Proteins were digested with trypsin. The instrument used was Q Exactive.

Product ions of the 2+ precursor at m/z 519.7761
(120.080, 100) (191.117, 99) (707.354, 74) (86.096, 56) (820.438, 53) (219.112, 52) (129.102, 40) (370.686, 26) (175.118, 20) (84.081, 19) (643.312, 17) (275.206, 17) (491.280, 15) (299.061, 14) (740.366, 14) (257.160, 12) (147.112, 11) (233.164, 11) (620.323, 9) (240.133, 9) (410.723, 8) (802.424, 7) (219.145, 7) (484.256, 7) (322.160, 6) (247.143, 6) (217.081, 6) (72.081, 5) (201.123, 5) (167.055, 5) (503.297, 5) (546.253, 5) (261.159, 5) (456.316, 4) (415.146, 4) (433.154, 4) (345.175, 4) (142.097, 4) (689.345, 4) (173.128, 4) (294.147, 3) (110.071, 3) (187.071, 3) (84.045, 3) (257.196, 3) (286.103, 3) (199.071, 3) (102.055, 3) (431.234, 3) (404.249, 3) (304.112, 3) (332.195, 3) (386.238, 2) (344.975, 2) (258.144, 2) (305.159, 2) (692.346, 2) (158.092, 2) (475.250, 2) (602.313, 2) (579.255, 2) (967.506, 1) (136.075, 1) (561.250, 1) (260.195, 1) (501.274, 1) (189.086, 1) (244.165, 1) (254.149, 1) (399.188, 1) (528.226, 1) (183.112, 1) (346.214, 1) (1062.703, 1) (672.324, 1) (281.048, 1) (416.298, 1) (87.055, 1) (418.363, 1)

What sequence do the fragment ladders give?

Given a precursor m/z of 519.7761 and a charge of 2+, the neutral mass equals 1037.538 Da.

We read the y series from the C-terminus, starting from water plus a proton (19.018):
y1 147.112: +128.094 = K
y2 275.206: +128.094 = K
y3 404.249: +129.043 = E
y4 491.280: +87.031 = S
y5 620.323: +129.043 = E
y6 707.354: +87.031 = S
y7 820.438: +113.084 = L/I
y8 967.506: +147.068 = F
MH+ minus the last y ion: 71.04 = A

b ions, from the N-terminus, starting at a proton (1.007):
b2 219.112: +218.105 = possibly A + F
b3 332.195: +113.083 = L/I

Assigned peptide AFLSESEKK, theoretical mass 1037.539 Da. The ladders do not distinguish L from I.

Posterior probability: 0.99
Peaks accounted for:
84.045  immonium E-18
84.081  immonium K-17
86.096  immonium L/I
102.055  immonium E
120.080  immonium F
129.102  y1-18
147.112  y1
173.128  int(LS-28)
183.112  int(LS-18)
189.086  int(SE-28)
191.117  a2
199.071  int(SE-18)
201.123  int(LS)
217.081  int(SE)
219.112  b2
233.164  int(FL-28)
240.133  int(EK-18)
257.196  y2-18
258.144  int(EK)
261.159  int(FL)
275.206  y2
286.103  int(SES-18)
304.112  int(SES)
332.195  b3
345.175  y6-18^2
386.238  y3-18
404.249  y3
410.723  y7^2
433.154  int(SESE)
475.250  y8-18^2
484.256  y8^2
491.280  y4
602.313  y5-18
620.323  y5
689.345  y6-18
707.354  y6
802.424  y7-18
820.438  y7
967.506  y8